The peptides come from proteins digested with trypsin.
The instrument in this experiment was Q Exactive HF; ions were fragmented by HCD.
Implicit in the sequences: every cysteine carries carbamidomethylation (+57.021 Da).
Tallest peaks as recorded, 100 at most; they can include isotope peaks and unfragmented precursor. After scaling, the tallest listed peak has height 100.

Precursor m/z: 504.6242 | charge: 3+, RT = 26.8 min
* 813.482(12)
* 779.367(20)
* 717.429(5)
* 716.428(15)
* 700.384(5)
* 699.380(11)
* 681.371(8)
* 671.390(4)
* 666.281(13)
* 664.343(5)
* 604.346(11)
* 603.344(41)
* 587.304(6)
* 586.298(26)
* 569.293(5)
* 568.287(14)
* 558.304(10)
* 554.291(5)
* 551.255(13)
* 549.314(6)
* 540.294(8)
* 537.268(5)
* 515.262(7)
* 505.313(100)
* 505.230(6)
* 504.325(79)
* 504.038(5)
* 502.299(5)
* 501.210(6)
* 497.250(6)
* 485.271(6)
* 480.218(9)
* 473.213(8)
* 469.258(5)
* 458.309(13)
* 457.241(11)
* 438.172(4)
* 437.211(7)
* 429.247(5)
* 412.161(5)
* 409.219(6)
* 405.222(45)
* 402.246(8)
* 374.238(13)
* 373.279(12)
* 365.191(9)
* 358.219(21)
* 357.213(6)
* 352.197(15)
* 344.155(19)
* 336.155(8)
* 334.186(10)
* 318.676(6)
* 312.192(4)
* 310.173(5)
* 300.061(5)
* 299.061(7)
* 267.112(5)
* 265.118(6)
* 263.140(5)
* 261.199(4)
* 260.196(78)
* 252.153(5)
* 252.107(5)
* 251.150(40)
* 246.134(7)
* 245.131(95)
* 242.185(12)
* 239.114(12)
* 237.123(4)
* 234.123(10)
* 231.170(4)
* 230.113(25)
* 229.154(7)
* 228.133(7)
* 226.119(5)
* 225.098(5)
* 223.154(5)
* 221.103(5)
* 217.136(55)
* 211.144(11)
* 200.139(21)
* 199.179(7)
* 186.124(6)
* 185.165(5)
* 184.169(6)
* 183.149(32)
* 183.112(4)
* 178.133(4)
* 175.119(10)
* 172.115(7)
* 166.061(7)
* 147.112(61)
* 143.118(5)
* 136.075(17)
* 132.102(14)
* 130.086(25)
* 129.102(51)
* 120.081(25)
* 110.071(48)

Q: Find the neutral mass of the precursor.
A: A neutral mass of 1510.851 Da follows from (m/z − 1.00728) × 3.

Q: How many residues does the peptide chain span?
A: 13 amino acid residues.

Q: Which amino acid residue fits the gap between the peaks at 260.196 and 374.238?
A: The difference is 114.042, which corresponds to asparagine (N), residue mass 114.043.

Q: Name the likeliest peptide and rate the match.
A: LHTYALPITQNIK
Estimated confidence: confident
Lower-ranked matches: none found

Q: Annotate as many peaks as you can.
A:
m/z 110.071: imm H
m/z 129.102: y1-H2O
m/z 130.086: y1-NH3
m/z 136.075: imm Y
m/z 147.112: y1
m/z 223.154: a2
m/z 242.185: y2-H2O
m/z 251.150: b2
m/z 252.153: b2 M+1
m/z 260.196: y2
m/z 261.199: y2 M+1
m/z 312.192: int. PIT
m/z 334.186: b3-H2O
m/z 336.155: int. TYA
m/z 344.155: int. TQN
m/z 352.197: b3
m/z 357.213: y3-NH3
m/z 374.238: y3
m/z 457.241: int. ITQN
m/z 473.213: int. HTYA
m/z 485.271: y4-NH3
m/z 497.250: b4-H2O
m/z 502.299: y4
m/z 515.262: b4
m/z 554.291: int. PITQN
m/z 558.304: a5
m/z 568.287: b5-H2O
m/z 569.293: b5-H2O M+1
m/z 586.298: b5
m/z 587.304: b5 M+1
m/z 603.344: y5
m/z 604.346: y5 M+1
m/z 671.390: a6
m/z 681.371: b6-H2O
m/z 699.380: b6
m/z 700.384: b6 M+1
m/z 716.428: y6
m/z 717.429: y6 M+1
m/z 813.482: y7

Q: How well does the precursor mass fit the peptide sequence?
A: The m/z calculates to 504.6242, so the error is 0.0 ppm.

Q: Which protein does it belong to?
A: Protein transport protein Sec24A (PF3D7_1361100, C0H5J6), residues 658 to 670.

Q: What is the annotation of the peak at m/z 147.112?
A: The peak at m/z 147.112 belongs to y1, i.e. the last residue (K), charge 1+.